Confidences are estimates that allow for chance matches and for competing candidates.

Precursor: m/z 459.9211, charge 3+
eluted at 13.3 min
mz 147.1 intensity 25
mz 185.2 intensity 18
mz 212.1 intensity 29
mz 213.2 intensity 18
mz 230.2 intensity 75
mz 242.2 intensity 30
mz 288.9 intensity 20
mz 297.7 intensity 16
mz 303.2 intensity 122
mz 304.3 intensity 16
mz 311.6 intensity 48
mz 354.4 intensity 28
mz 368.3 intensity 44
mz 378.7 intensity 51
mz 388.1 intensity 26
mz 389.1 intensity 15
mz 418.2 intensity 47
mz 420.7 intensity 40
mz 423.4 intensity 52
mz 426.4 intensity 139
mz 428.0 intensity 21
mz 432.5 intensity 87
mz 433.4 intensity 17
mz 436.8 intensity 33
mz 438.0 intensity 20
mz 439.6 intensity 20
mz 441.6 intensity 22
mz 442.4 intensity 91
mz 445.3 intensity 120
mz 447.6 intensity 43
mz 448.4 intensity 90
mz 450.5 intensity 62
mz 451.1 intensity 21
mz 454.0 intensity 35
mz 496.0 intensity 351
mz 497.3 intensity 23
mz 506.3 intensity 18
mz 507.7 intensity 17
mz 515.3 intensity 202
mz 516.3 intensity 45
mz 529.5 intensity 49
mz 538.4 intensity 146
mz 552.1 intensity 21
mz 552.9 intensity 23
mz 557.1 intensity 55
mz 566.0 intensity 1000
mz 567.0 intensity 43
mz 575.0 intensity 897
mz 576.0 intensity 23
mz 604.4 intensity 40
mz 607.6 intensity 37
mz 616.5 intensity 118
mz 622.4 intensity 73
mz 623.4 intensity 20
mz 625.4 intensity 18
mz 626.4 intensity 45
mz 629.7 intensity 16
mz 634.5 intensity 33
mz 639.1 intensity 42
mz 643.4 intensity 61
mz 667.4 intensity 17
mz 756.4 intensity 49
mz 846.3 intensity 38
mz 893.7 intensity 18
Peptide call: TKGTPHIQPN(deam)GVK
Confidence in the match: secure, 99%
Mods: deamidation on N10 | Chemical formula: C60H100N18O19 | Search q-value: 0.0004 | Observed mass: 1376.741 Da
Fragment matches: 566.0 y11-H2O 2+; 575.0 y11 2+; 496.0 y9 2+; 515.3 y5; 538.4 b10 2+; 426.4 y12 3+; 303.2 y3; 616.5 b12 2+; 432.5 b8 2+; 230.2 b2; 622.4 b6; 643.4 y6; 756.4 y7; 418.2 y4; 516.3 y5 isotope; 368.3 b7 2+; 639.1 y12 2+; 604.4 b6-H2O; 147.1 y1; 497.3 y5-H2O; 623.4 b6 isotope

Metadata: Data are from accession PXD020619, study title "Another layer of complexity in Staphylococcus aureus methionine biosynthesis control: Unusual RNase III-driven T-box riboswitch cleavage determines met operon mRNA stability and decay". This one is from Staphylococcus aureus subsp. aureus str. Newman. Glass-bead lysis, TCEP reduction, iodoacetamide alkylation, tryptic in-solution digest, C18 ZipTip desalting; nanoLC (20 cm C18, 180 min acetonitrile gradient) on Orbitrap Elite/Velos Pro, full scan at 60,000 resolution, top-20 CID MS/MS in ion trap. Sample conditions: strain: Newman; material: cells; medium: chemically defined medium without methionine; treatment: methionine addition after methionine deprivation; dose: 10 mM methionine; time: 60 min after methionine addition; method: Orbitrap Elite, label-free. Enzyme used for proteolysis: trypsin. MS/MS fragmentation: CID. Fragments were measured at unit resolution, so match them within 0.5 m/z.